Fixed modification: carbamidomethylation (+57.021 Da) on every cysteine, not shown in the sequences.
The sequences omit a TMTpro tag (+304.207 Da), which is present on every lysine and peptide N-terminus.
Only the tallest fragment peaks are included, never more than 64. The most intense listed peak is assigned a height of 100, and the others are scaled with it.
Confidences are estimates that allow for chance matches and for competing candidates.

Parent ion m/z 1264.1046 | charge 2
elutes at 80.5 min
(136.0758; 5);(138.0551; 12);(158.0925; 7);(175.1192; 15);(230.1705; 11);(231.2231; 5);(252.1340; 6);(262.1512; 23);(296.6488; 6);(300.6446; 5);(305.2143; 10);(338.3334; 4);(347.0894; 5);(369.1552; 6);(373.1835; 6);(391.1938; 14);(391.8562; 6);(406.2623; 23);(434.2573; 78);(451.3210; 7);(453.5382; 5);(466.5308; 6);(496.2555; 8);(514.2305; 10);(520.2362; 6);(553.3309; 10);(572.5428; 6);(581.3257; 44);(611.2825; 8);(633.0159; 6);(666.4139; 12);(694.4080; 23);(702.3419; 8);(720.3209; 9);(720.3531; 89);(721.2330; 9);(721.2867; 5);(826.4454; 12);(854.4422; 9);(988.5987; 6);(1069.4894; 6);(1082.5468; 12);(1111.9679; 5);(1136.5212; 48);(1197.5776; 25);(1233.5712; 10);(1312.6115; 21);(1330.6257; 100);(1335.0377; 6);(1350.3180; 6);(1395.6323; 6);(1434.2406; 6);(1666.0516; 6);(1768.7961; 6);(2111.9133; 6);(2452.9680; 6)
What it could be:
1) EFLCLDDPPGPFDSLEESR [very strong]
Modified residues: only the fixed ones
Chemical formula: C105[13C]7H168N24[15N]2O38S
Calculated monoisotopic mass: 2526.1909 Da
Precursor mass error: +1.5 ppm
Explained intensity: 78%
Cleavages seen: 13 of 18
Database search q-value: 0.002
Measured neutral mass: 2526.195 Da
Fragment ions:
m/z 158.0925: y_1-NH3
m/z 175.1192: y_1
m/z 252.1340: internal-PPG
m/z 262.1512: y_2
m/z 305.2143: whole tag
m/z 373.1835: y_3-H2O
m/z 391.1938: y_3
m/z 406.2623: a_1
m/z 434.2573: b_1
m/z 496.2555: internal-PPGPF
m/z 514.2305: internal-PGPFD
m/z 520.2362: y_4
m/z 553.3309: a_2
m/z 581.3257: b_2
m/z 611.2825: internal-PPGPFD
m/z 666.4139: a_3
m/z 694.4080: b_3
m/z 702.3419: y_6-H2O
m/z 720.3531: y_6
m/z 826.4454: a_4
m/z 854.4422: b_4
m/z 1082.5468: b_6
m/z 1136.5212: y_10
m/z 1197.5776: b_7
m/z 1233.5712: y_11
m/z 1312.6115: y_12-H2O
m/z 1330.6257: y_12

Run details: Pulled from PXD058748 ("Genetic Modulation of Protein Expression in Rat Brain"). The sample is from Rattus norvegicus. Sample details: material: whole brain. Cleavage enzyme: trypsin. The fragmentation method was HCD, and the measurements were made on Orbitrap Fusion.